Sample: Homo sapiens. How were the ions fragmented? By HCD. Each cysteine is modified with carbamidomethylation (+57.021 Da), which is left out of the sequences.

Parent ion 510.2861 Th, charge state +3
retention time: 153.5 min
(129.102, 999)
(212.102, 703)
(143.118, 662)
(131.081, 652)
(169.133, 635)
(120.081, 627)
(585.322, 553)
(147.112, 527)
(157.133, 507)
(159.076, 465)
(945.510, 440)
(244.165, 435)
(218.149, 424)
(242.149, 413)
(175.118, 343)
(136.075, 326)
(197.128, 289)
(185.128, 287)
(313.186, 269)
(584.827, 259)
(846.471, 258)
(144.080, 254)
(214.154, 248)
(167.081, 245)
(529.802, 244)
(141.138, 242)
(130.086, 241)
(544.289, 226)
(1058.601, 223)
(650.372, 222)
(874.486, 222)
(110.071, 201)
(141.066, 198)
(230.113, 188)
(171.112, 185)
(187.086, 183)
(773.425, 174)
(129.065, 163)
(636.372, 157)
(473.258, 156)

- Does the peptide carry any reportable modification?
  No reportable modification.

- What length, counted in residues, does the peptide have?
  Number of residues: 15.

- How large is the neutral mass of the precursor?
  First m/z − 1.00728, then × 3: 1527.836 Da.

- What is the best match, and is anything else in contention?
  ASALQIATHTAFVAK [99%]

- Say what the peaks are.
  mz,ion
110.071,H immonium
120.081,F immonium
129.102,y1-H2O
130.086,y1-NH3
131.081,a2
141.066,b2-H2O
143.118,internal-VA-CO
147.112,y1
157.133,internal-AL-CO
159.076,b2
171.112,internal-VA
185.128,internal-AL
212.102,b3-H2O
214.154,internal-LQ-CO
218.149,y2
230.113,b3
242.149,internal-LQ
313.186,internal-ALQ
473.258,y9++
529.802,y10++
584.827,y11-H2O++
585.322,y11-NH3++
636.372,y6
650.372,y12++
773.425,y7
874.486,y8
945.510,y9
1058.601,y10

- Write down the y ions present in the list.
  y1, y2, y6, y7, y8, y9, y10 and y12.

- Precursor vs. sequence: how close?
  Calc. m/z 510.2876, error -2.9 ppm.

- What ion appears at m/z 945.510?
  Ion y9 is the peak at m/z 945.510: the last 9 residues (ATHTAFVAK), charge 1+.

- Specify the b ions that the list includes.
  b2 and b3.